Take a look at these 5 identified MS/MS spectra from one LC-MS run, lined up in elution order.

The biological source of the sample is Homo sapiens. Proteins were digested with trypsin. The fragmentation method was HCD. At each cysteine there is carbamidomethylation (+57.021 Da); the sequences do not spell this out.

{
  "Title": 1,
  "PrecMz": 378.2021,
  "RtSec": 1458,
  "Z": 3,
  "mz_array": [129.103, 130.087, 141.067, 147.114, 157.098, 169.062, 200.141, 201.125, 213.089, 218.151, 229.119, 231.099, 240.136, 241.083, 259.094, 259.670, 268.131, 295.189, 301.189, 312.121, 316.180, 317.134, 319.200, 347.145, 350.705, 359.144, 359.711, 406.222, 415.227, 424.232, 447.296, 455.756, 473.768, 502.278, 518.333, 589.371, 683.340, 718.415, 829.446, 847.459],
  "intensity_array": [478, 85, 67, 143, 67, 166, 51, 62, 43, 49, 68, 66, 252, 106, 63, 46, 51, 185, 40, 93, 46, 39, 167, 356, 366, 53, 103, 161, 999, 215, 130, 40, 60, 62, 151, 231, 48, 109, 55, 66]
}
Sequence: EGVEEAAKTAK
Confidence: 0.99
Calculated mass: 1131.5772 Da
Backbone bonds with an ion: 10 of 10
Labelled peaks:
147.11	y1
218.15	y2
319.20	y3
447.30	y4
518.33	y5
259.67	y5^2
589.37	y6
295.19	y6^2
718.42	y7
359.71	y7^2
847.46	y8
424.23	y8^2
473.77	y9^2
316.18	y9^3
502.28	y10^2
129.10	y1-18
130.09	y1-17
200.14	y2-18
201.13	y2-17
301.19	y3-18
350.71	y7-18^2
829.45	y8-18
415.23	y8-18^2
169.06	b2-18
268.13	b3-18
157.10	internal GV
229.12	internal VE
231.10	internal EE-28
241.08	internal EE-18
259.09	internal EE

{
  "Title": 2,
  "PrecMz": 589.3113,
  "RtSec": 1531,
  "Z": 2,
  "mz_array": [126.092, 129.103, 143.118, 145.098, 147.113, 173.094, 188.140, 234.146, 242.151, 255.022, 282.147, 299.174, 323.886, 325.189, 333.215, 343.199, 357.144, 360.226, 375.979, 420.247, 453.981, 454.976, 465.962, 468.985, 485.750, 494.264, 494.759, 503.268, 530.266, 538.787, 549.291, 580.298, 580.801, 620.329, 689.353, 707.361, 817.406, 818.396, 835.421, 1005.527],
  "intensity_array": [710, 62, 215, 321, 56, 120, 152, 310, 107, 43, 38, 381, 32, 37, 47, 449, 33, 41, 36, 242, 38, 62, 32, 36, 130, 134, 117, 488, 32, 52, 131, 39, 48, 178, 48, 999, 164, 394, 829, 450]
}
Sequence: TAK[+42.0106]QSAESVSK
Confidence: 0.99
Calculated mass: 1176.5986 Da
Backbone bonds with an ion: 10 of 10
Labelled peaks:
147.11	y1
234.15	y2
333.22	y3
420.25	y4
549.29	y5
620.33	y6
707.36	y7
835.42	y8
1005.53	y9
503.27	y9^2
538.79	y10^2
173.09	b2
343.20	b3
129.10	y1-18
689.35	y7-18
817.41	y8-18
818.40	y8-17
494.26	y9-18^2
325.19	b3-18
145.10	a2
580.80	prec-17^2
242.15	internal AK[+42.0106]
299.17	internal K[+42.0106]Q
126.09	Imm-K(ac)-17
143.12	Imm-K(ac)

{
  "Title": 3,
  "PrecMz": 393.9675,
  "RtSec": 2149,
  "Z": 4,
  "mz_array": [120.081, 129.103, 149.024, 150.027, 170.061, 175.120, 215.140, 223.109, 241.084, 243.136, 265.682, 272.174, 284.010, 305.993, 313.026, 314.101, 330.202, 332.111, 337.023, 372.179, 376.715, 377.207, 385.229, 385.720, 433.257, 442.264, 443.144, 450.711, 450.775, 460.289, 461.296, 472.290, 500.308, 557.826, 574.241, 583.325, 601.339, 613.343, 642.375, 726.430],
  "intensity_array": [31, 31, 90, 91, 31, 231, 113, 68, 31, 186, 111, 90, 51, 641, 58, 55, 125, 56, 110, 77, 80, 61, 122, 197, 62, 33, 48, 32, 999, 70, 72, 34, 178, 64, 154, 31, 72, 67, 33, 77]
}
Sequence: LEESDVLQEARRK
Confidence: 0.99
Calculated mass: 1571.8267 Da
Backbone bonds with an ion: 7 of 12
Labelled peaks:
265.68	y4^2
330.20	y5^2
450.78	y7^2
500.31	y8^2
557.83	y9^2
601.34	y10^2
243.14	b2
372.18	b3
574.24	b5
129.10	y1-18
642.38	y5-17
385.23	y6-18^2
385.72	y6-17^2
442.26	y7-17^2
215.14	a2
314.10	internal ESD-18
332.11	internal ESD

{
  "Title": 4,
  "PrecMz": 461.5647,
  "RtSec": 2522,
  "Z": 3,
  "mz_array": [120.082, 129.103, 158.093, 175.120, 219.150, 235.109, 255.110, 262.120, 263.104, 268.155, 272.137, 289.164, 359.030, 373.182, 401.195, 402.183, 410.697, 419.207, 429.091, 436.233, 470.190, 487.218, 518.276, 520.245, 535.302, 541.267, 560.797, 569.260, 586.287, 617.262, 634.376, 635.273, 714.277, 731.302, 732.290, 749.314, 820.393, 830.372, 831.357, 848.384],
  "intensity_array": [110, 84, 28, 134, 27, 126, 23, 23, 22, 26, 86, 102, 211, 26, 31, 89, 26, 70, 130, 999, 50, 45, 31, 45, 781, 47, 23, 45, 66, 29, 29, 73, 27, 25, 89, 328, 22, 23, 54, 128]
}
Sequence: DFKEN[+0.9840]NVVFNR
Confidence: 0.95
Calculated mass: 1381.6626 Da
Backbone bonds with an ion: 8 of 10
Labelled peaks:
175.12	y1
289.16	y2
436.23	y3
535.30	y4
268.16	y4^2
634.38	y5
560.80	y9^2
263.10	b2
520.25	b4
635.27	b5
749.31	b6
848.38	b7
158.09	y1-17
272.14	y2-17
419.21	y3-17
518.28	y4-17
617.26	b5-18
731.30	b6-18
732.29	b6-17
830.37	b7-18
831.36	b7-17
235.11	a2
820.39	a7
262.12	internal FN
487.22	internal KEN[+0.9840]N
120.08	Imm-F

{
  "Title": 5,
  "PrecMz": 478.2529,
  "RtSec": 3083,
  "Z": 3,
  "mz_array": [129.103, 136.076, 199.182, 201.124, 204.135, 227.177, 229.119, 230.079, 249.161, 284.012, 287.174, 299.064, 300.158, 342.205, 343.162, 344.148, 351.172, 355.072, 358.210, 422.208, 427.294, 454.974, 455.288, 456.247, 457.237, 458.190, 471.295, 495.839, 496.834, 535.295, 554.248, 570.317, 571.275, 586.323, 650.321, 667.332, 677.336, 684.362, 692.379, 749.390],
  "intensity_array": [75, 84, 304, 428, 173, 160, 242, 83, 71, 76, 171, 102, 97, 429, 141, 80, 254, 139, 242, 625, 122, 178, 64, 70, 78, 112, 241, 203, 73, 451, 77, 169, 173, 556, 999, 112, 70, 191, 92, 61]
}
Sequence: ILDIDNVDLAM[+15.9949]GK
Confidence: 0.99
Calculated mass: 1431.7279 Da
Backbone bonds with an ion: 10 of 12
Labelled peaks:
204.14	y2
351.17	y3
422.21	y4
535.30	y5
650.32	y6
749.39	y7
227.18	b2
342.21	b3
455.29	b4
570.32	b5
684.36	b6
129.10	y1-18
287.17	y3-64
358.21	y4-64
471.30	y5-64
586.32	y6-64
667.33	b6-17
199.18	a2
427.29	a4
201.12	internal LD-28
229.12	internal LD
230.08	internal DN
300.16	internal DLA
343.16	internal IDN
344.15	internal DID
458.19	internal DIDN